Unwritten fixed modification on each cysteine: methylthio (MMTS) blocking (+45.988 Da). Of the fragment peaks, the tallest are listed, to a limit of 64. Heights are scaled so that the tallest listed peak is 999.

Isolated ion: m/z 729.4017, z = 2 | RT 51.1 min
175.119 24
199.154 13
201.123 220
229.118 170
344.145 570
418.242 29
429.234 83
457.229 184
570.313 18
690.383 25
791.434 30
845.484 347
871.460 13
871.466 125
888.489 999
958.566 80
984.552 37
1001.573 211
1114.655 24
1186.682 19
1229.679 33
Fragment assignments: 888.489 is y8 | 344.145 is b3 | 201.123 is a2 | 1001.573 is y9 | 457.229 is b4 | 229.118 is b2 | 871.466 is y8-NH3 | 429.234 is a4 | 984.552 is y9-NH3 | 1229.679 is y11 | 791.434 is y7 | 418.242 is y4 | 690.383 is y6 | 175.119 is y1 | 1114.655 is y10 | 570.313 is b5
Possible sequences:
1. DIDILPTTK[Carbamyl]GSVR	probable
Chemical formula: C62H108N18O22 | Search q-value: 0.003 | Observed mass: 1456.789 Da | Order taken from the database: D1-I2, T8-K9, G10-V12

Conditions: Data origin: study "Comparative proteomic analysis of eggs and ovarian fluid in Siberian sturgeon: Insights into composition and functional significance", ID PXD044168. Origin (species): Acipenser baerii. Digestion of the proteins employed trypsin. MS instrument: Orbitrap Exploris 480.